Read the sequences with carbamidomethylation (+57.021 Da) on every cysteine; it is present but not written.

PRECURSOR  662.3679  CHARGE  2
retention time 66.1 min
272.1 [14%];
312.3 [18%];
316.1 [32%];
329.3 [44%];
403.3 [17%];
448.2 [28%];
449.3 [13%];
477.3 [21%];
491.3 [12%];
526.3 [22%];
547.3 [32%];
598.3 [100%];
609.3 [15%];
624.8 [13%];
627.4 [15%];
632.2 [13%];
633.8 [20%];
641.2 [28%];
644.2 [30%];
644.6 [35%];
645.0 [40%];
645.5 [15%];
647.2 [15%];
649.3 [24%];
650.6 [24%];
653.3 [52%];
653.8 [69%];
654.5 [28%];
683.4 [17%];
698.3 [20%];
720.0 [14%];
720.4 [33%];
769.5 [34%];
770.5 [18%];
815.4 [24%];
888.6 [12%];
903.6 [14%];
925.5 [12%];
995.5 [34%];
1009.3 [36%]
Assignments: {"272.1": "y2 +PR", "329.3": "y3 +G", "641.2": "y6 +QAL", "769.5": "y7 +Q", "925.5": "y9 +GV", "683.4": "b7", "995.5": "b10 +QAL", "653.3": "parent-H2O++", "770.5": "y7 isotope"}
Proposed sequence: LVADGVQQALGPR
Probability correct: 90%
Other candidates: nothing close
Modified residues: none | Explained intensity: 24% | Backbone bonds with an ion: 5 of 12 | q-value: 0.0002 | Protein: Ketosynthase family 3 (KS3) domain-containing protein (AB1Y20_017512, A0AB34JKG8) | Location: 237-249 | Species: Prymnesium parvum | Neutral mass: 1322.721 Da | Stretches of unproven order: L1-D4, G5-V6, Q8-L10, P12-R13

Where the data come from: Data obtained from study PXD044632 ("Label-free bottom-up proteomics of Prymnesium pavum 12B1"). The biological material was derived from Prymnesium parvum. Recorded for this sample: strain: 12B1; material: lyophilized cell pellet; extract: tryptic peptides (urea/SDS lysate). The proteins were cleaved with trypsin. Peptides were fragmented with CID and the spectra were recorded on Orbitrap Fusion. Fragment tolerance: 0.5 m/z.